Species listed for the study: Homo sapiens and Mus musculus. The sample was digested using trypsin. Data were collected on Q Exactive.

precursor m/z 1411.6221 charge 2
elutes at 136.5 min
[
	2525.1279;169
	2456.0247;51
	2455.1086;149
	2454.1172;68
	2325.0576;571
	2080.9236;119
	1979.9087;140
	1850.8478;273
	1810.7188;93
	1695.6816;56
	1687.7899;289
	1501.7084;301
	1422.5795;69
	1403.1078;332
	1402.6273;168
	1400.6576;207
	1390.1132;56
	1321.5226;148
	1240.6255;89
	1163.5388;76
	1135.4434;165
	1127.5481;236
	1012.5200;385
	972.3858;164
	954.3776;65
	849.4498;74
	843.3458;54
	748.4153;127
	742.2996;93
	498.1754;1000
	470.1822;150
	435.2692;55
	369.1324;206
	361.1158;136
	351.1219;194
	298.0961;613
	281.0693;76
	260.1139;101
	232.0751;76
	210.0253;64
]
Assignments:
498.1754 → b4
298.0961 → b2
2325.0576 → y18
1012.5200 → y8
1403.1078 → parent-NH3^2
1501.7084 → y12
1687.7899 → y13
1850.8478 → y14
1127.5481 → y9
1400.6576 → y11
369.1324 → b3
351.1219 → b3-H2O
2525.1279 → y20
1402.6273 → parent-H2O^2
1135.4434 → b9
972.3858 → b8
470.1822 → a4
2455.1086 → y19 13C
1321.5226 → b10
1979.9087 → y15
361.1158 → internal-C(cam)AE
748.4153 → y6
2080.9236 → y16
742.2996 → b6
1810.7188 → b14
1240.6255 → y10
232.0751 → internal-C(cam)A
849.4498 → y7
1422.5795 → b11
2454.1172 → y19
954.3776 → b8-H2O
1695.6816 → b13
435.2692 → y3
843.3458 → b7
Top candidate: HC(cam)AEPFTEYWTC(cam)IDYTGQQLFR
ID confidence: 99%
Calculated monoisotopic mass: 2821.2265 Da
Explained intensity: 94%
Bond coverage: 15 of 21
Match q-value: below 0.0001
Precursor neutral mass: 2821.230 Da